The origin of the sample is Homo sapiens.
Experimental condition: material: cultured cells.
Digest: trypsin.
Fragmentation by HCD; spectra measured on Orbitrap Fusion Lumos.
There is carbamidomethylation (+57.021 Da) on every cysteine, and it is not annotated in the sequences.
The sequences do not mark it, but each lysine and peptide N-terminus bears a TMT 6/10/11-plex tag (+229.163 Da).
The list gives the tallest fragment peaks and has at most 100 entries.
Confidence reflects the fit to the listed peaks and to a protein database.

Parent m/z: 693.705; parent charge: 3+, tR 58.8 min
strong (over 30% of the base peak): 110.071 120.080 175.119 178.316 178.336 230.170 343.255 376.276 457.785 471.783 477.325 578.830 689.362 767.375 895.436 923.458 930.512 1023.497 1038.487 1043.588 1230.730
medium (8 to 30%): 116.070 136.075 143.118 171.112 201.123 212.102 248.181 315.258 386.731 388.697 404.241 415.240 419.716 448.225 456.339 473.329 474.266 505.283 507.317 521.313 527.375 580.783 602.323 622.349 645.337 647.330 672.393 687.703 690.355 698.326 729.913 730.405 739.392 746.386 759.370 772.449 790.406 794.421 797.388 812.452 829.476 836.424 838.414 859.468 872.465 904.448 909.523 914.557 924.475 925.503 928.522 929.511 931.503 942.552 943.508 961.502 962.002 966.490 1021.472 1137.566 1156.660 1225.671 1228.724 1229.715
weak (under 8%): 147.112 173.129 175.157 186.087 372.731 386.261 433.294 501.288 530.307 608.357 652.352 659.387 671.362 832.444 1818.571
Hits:
- RVGTEGLVDSFSQGLER - very high
Elemental formula: C86[13C]4H148N25[15N]O30
Intensity explained: 40%
Cleavages seen: 10 of 16
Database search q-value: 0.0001
Protein: Serine/threonine-protein phosphatase 6 regulatory subunit 2 (PPP6R2, O75170)
Position in protein: 280-296
Taxon: Homo sapiens
Measured neutral mass: 2078.093 Da
Residues whose order the peaks leave open: R1-E5, G14-E16
Fragment annotation: 230.170 = cleaved tag, 578.830 = b9^2+, 1038.487 = y9, 689.362 = y6, 923.458 = y8, 120.080 = immonium F, 471.783 = b7^2+, 175.119 = y1, 942.552 = b7, 415.240 = b6^2+, 622.349 = b10^2+, 687.703 = prec-18^3+, 914.557 = a7, 1137.566 = y10, 836.424 = y7, 812.452 = b6-17, 521.313 = b8^2+, 829.476 = b6, 1156.660 = b9, 386.731 = b5^2+, 474.266 = y4, 730.405 = b12-18^2+, 838.414 = y16-18^2+, 1225.671 = b10-18, 602.323 = y5, 1021.472 = y9-17, 794.421 = b13-18^2+, 739.392 = b12^2+, 645.337 = y12-18^2+, 772.449 = b5